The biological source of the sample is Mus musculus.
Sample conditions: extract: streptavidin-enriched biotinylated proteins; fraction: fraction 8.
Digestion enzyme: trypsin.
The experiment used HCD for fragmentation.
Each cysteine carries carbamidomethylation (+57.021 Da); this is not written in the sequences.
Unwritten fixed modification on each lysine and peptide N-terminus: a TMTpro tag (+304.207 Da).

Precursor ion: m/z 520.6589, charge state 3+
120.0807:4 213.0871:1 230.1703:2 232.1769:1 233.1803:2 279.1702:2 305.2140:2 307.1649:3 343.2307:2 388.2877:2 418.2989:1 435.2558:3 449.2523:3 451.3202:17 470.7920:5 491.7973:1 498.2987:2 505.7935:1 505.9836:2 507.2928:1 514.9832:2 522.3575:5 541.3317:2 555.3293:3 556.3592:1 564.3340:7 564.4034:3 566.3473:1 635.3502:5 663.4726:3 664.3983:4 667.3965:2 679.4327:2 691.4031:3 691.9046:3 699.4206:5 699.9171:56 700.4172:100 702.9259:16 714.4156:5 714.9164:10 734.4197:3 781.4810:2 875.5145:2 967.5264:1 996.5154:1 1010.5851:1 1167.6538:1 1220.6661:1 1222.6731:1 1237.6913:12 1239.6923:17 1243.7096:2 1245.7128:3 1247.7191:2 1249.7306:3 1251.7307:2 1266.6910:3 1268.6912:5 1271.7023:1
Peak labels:
y1+ +K: 451.3202
y3+ +LV: 663.4726
b6+: 1010.5851
precursor-NH3+++: 514.9832
tag ion: 305.2140
Candidates, best first:
  TLINELVK and a sodium ion in place of a proton (+21.982 Da), position not fixed by the fragments, 40%
Measured neutral mass: 1558.955 Da